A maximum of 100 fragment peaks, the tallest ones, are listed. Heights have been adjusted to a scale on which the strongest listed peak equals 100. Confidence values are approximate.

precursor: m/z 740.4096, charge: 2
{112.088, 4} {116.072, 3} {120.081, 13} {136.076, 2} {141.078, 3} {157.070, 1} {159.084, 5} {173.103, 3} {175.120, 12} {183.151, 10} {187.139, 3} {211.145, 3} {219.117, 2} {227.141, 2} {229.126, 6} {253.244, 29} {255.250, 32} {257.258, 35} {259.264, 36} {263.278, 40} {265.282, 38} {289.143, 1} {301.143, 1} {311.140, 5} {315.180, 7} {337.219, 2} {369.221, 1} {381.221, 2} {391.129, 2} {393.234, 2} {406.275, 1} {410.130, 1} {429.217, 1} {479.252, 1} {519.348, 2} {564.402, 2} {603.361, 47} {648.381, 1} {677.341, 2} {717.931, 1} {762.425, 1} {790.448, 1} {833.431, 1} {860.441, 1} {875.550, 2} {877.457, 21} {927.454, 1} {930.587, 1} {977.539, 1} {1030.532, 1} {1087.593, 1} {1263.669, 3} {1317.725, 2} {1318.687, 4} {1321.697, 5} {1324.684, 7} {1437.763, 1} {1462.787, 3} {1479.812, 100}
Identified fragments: {"175.120": "y1", "603.361": "y5", "519.348": "b2", "648.381": "b3", "762.425": "b4", "877.457": "b5", "1087.593": "b7", "229.126": "y2-NH3", "860.441": "b5-NH3", "1479.812": "precursor", "112.088": "imm(R-NH3)", "120.081": "imm(F)"}
Best candidate: (+304.21)-TLENDPLFAR, firm, 99%
Monoisotopic mass: 1478.8054 Da | Precursor error: -0.5 ppm | Protein: Peroxisomal acyl-coenzyme A oxidase 3 (Acox3, A0A9J7EZI5) | Species: Cricetulus griseus | Order not fixed by the main ion series: T1-L2, P6-L7, F8-A9

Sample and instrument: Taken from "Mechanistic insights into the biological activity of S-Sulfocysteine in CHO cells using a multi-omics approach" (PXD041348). Sample source (organism): Cricetulus griseus. Experimental condition: run type: fraction series; strain: CHO-K1 GS; material: cells; extract: tryptic peptides, high pH reversed-phase fraction; fraction: fraction 2. Digestion was done with trypsin. The peptides were measured on timsTOF Pro.